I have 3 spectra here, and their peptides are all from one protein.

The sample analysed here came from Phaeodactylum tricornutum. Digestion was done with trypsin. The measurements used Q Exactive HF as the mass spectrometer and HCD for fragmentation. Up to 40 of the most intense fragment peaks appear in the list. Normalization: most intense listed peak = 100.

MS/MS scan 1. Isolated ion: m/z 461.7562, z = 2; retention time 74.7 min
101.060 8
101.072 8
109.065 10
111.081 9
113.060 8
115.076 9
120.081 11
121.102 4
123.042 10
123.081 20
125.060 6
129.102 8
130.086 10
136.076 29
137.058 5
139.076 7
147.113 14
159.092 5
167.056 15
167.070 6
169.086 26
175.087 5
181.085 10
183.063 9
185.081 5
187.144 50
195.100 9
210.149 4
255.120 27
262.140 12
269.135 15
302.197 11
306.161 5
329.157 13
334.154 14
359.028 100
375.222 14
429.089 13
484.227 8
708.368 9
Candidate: TIFWLDK
Confidence: 0.98
What each peak is:
101.060 8 ?
101.072 8 ?
109.065 10 ?
111.081 9 ?
113.060 8 ?
115.076 9 ?
120.081 11 immonium F
121.102 4 ?
123.042 10 ?
123.081 20 ?
125.060 6 ?
129.102 8 y1-H2O
130.086 10 y1-NH3
136.076 29 ?
137.058 5 ?
139.076 7 ?
147.113 14 y1
159.092 5 immonium W
167.056 15 ?
167.070 6 ?
169.086 26 ?
175.087 5 ?
181.085 10 ?
183.063 9 ?
185.081 5 ?
187.144 50 a2
195.100 9 ?
210.149 4 ?
255.120 27 ?
262.140 12 y2
269.135 15 ?
302.197 11 ?
306.161 5 ?
329.157 13 ?
334.154 14 ?
359.028 100 ?
375.222 14 y3
429.089 13 ?
484.227 8 ?
708.368 9 y5

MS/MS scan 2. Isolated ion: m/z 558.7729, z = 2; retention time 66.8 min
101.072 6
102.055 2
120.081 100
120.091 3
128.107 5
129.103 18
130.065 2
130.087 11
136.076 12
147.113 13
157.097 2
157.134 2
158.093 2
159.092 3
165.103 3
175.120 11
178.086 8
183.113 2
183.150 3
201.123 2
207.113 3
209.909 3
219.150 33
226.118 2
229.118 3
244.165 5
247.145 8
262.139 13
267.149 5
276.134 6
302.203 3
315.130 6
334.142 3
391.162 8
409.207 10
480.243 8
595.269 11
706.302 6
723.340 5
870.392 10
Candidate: VFFQDAFDK
Confidence: 0.99
What each peak is:
101.072 6 immonium Q
102.055 2 ?
120.081 100 immonium F
120.091 3 ?
128.107 5 ?
129.103 18 y1-H2O
130.065 2 ?
130.087 11 y1-NH3
136.076 12 ?
147.113 13 y1
157.097 2 ?
157.134 2 ?
158.093 2 ?
159.092 3 ?
165.103 3 ?
175.120 11 ?
178.086 8 ?
183.113 2 ?
183.150 3 ?
201.123 2 ?
207.113 3 ?
209.909 3 ?
219.150 33 a2
226.118 2 ?
229.118 3 ?
244.165 5 ?
247.145 8 b2
262.139 13 y2
267.149 5 ?
276.134 6 internal FQ
302.203 3 ?
315.130 6 internal QDA
334.142 3 internal DAF
391.162 8 internal FQD
409.207 10 y3
480.243 8 y4
595.269 11 y5
706.302 6 y6-NH3
723.340 5 y6
870.392 10 y7

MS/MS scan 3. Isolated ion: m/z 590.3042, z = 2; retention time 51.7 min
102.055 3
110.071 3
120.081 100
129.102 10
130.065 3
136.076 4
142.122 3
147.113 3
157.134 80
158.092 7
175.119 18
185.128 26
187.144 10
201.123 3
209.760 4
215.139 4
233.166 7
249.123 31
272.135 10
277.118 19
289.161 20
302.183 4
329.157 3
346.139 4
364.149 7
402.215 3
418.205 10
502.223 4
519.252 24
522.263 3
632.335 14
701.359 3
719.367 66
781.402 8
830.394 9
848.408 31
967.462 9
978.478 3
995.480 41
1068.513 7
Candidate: AIFESLTENR
Confidence: 0.99
What each peak is:
102.055 3 immonium E
110.071 3 ?
120.081 100 immonium F
129.102 10 ?
130.065 3 ?
136.076 4 ?
142.122 3 ?
147.113 3 ?
157.134 80 a2
158.092 7 y1-NH3
175.119 18 y1
185.128 26 b2
187.144 10 internal LT-CO
201.123 3 internal SL
209.760 4 ?
215.139 4 internal LT
233.166 7 ?
249.123 31 internal FE-CO
272.135 10 y2-NH3
277.118 19 internal FE
289.161 20 y2
302.183 4 ?
329.157 3 ?
346.139 4 internal FES-H2O
364.149 7 internal FES
402.215 3 ?
418.205 10 y3
502.223 4 y4-NH3
519.252 24 y4
522.263 3 ?
632.335 14 y5
701.359 3 y6-H2O
719.367 66 y6
781.402 8 ?
830.394 9 y7-H2O
848.408 31 y7
967.462 9 ?
978.478 3 ?
995.480 41 y8
1068.513 7 ?

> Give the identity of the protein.
Isocitrate dehydrogenase (NADP(+)) (PHATRDRAFT_45017, B7FVA8).

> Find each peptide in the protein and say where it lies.
VFFQDAFDK (343-351), TIFWLDK (556-562), AIFESLTENR (752-761).

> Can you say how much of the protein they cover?
That is 26 of 811 residues, so 3%.